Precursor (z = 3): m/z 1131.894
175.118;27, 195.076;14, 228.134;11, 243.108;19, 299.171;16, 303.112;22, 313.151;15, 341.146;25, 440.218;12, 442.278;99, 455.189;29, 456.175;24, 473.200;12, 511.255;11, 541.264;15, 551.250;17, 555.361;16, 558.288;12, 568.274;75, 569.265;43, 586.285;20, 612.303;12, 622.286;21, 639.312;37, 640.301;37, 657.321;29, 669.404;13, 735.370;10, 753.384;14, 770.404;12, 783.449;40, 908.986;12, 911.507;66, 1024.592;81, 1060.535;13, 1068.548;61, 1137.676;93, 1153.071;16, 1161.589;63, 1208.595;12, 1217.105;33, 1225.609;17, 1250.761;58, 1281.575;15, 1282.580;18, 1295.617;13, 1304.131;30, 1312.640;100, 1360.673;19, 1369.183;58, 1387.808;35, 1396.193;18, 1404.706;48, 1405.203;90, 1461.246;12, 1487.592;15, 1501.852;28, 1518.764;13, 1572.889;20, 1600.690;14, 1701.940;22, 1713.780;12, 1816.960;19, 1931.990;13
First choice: unknown

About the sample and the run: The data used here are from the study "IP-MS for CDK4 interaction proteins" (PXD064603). Organism of origin: Homo sapiens. The sample: strain: HEK-293T; material: cells; genotype: Flag-CDK4 overexpression; treatment: anti-Flag immunoprecipitation; time: 48 h after transfection; extract: Flag M2-agarose pull-down, SDS-PAGE. Digestion enzyme: trypsin. MS instrument: Orbitrap Fusion Lumos | fragmentation: HCD.